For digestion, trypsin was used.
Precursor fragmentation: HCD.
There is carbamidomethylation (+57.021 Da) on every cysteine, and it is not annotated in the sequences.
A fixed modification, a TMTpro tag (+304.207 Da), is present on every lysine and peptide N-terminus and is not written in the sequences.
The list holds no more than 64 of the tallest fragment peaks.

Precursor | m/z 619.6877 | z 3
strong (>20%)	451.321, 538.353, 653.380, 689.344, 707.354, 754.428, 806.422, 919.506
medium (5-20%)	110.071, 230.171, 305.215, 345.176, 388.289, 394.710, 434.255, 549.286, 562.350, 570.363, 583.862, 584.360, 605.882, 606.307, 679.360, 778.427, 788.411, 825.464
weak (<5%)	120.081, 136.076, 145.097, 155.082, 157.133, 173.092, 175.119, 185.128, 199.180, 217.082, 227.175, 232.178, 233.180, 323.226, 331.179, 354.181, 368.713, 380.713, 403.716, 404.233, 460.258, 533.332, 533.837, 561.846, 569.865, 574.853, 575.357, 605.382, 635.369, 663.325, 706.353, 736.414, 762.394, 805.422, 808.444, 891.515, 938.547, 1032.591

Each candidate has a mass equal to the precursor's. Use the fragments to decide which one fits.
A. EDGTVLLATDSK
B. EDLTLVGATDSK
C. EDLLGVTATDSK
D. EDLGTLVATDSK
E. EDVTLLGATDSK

A, that is, EDGTVLLATDSK. Matches (b and y ions) = 13 for A, 8 for B, 8 for C, 8 for D and 8 for E.

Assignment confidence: 99%
Assigned peaks: 806.422 b5, 707.354 b4, 919.506 b6, 538.353 y2, 689.344 b4-H2O, 754.428 y4, 653.380 y3, 451.321 y1, 825.464 y5, 788.411 b5-H2O, 778.427 a5, 305.215 intact tag, 549.286 b2, 434.255 b1, 679.360 a4, 606.307 b3, 227.175 int. LL, 938.547 y6, 891.515 a6, 199.180 int. LL-CO, 635.369 y3-H2O, 1032.591 b7, 157.133 int. LA-CO, 736.414 y4-H2O, 808.444 y5-NH3, 404.233 y5-H2O++, 217.082 int. TD, 185.128 int. LA, 173.092 int. AT, 155.082 int. AT-H2O, 368.713 y4-H2O++, 145.097 int. AT-CO